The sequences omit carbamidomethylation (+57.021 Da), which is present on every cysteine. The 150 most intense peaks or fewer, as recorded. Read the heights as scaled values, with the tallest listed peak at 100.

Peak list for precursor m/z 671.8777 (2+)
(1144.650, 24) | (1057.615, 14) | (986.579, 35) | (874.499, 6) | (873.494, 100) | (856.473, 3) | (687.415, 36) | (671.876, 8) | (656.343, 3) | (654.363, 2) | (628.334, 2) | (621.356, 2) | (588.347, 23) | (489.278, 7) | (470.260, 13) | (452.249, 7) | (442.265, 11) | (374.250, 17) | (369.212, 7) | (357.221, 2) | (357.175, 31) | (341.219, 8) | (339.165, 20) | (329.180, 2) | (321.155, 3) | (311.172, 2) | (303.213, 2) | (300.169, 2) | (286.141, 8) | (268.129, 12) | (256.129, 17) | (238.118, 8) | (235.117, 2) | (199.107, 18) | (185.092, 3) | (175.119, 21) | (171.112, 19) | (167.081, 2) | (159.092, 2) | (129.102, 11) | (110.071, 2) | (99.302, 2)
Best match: TPSAIWVVDAKR - 99%
Modified residues: none
Calculated monoisotopic mass: 1341.7405 Da
Matched intensity: 94%
Observed mass: 1341.741 Da
Order not shown by the fragments: none
Peak annotations:
873.49,y7
687.42,y6
986.58,y8
357.18,b4
1144.65,y10
588.35,y5
175.12,y1
339.17,b4-H2O
171.11,a2
199.11,b2
374.25,y3
256.13,int(PSA)
1057.62,y9
470.26,b5
268.13,b3-H2O
442.27,a5
238.12,int(PSA-H2O)
286.14,b3
671.88,prec 2+
369.21,int(PSAI)
489.28,y4
452.25,b5-H2O
874.50,y7 iso1
185.09,int(PS)
656.34,b6
856.47,y7-NH3
329.18,a4
654.36,int(PSAIWV)
159.09,imm W
357.22,y3-NH3
621.36,y11 2+
303.21,y2
300.17,int(IW)
167.08,int(PS-H2O)

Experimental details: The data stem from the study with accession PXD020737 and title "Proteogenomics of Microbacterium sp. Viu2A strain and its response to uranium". The sample was prepared from Microbacterium sp. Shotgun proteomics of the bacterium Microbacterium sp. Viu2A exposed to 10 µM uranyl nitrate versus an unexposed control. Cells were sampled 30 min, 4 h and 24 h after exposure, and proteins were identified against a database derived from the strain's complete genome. Sample details: strain: Viu2A. Protein digestion was performed with trypsin. Instrument: Q Exactive HF.